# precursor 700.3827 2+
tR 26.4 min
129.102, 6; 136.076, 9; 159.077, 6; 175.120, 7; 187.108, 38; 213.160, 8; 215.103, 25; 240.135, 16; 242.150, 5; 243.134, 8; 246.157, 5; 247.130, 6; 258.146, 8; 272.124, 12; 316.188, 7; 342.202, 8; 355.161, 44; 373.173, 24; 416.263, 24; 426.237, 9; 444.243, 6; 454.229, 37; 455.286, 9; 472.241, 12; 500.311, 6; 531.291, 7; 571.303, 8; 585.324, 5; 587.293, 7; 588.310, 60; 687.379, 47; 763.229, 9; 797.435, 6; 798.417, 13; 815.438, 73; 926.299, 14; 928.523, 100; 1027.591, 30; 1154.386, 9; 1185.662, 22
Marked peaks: 159.077 (int. GT); 175.120 (y1); 187.108 (a2); 213.160 (int. VI); 215.103 (b2); 240.135 (int. VGT-H2O); 242.150 (int. IQ); 246.157 (y2); 258.146 (int. VGT); 272.124 (b3); 355.161 (b4-H2O); 373.173 (b4); 416.263 (y4); 444.243 (a5); 454.229 (b5-H2O); 472.241 (b5); 531.291 (y5); 585.324 (b6); 588.310 (y6); 687.379 (y7); 797.435 (y8-H2O); 798.417 (y8-NH3); 815.438 (y8); 928.523 (y9); 1027.591 (y10); 1185.662 (y12)
Top candidate: DVGTVIQVGDGIAR 99%
Modifications: none; Chemical formula: C59H102N18O21; Error: +3.0 ppm; Bonds covered: 11 of 13; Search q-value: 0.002; Stretches of unproven order: D1-V2, G11-I12

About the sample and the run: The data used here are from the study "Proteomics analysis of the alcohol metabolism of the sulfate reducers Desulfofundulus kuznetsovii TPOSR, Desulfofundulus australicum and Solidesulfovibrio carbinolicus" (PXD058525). Recorded for this sample: organism: Desulfofundulus kuznetsovii; strain: TPOSR; material: cells; genotype: wild type; treatment: electron donor: lactate (control); dose: 20 mM; time: mid-exponential phase; setting: 55 °C. Digestion protease: trypsin. Fragmentation by HCD; spectra measured on Orbitrap Exploris 480.